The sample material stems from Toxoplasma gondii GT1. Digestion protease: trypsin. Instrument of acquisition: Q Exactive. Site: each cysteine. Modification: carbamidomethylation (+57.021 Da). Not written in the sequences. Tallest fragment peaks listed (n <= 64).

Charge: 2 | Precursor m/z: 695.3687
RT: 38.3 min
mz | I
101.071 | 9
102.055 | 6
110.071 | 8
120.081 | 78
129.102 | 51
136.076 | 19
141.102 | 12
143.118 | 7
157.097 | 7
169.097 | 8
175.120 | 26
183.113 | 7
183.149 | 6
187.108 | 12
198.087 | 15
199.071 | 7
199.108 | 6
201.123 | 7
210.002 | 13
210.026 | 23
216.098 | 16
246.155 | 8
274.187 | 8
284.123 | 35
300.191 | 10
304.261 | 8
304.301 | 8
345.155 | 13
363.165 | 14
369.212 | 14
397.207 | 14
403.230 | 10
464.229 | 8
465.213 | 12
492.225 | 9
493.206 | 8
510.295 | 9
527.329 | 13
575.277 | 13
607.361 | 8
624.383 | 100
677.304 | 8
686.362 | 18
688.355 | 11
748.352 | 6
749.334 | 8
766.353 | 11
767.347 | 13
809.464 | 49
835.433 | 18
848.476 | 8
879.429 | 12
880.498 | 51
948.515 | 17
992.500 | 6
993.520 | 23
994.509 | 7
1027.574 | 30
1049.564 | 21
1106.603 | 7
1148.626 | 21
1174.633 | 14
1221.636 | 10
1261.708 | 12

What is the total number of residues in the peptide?
13 amino acid residues.

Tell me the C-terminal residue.
That is arginine (R).

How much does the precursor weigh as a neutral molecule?
1388.723 Da, from (m/z − 1.00728) × 2.

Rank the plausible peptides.
QSFFANAPPALAR (confidence 99%)

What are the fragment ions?
101.071 = a_1 | 120.081 = imm. F | 141.102 = internal-AP-CO | 169.097 = internal-AP | 175.120 = y_1 | 198.087 = b_2-H2O | 199.071 = b_2-NH3 | 216.098 = b_2 | 246.155 = y_2 | 345.155 = b_3-H2O | 363.165 = b_3 | 492.225 = b_4-H2O | 493.206 = b_4-NH3 | 510.295 = y_5-NH3 | 527.329 = y_5 | 607.361 = y_6-NH3 | 624.383 = y_6 | 677.304 = b_6-H2O | 686.362 = prec-H2O++ | 748.352 = b_7-H2O | 749.334 = b_7-NH3 | 766.353 = b_7 | 809.464 = y_8 | 880.498 = y_9 | 1027.574 = y_10 | 1174.633 = y_11

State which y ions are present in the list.
y1, y2, y5, y6, y8, y9, y10 and y11.

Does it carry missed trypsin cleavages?
No.

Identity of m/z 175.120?
Assignment for m/z 175.120: y_1, i.e. the last residue (R), charge 1+.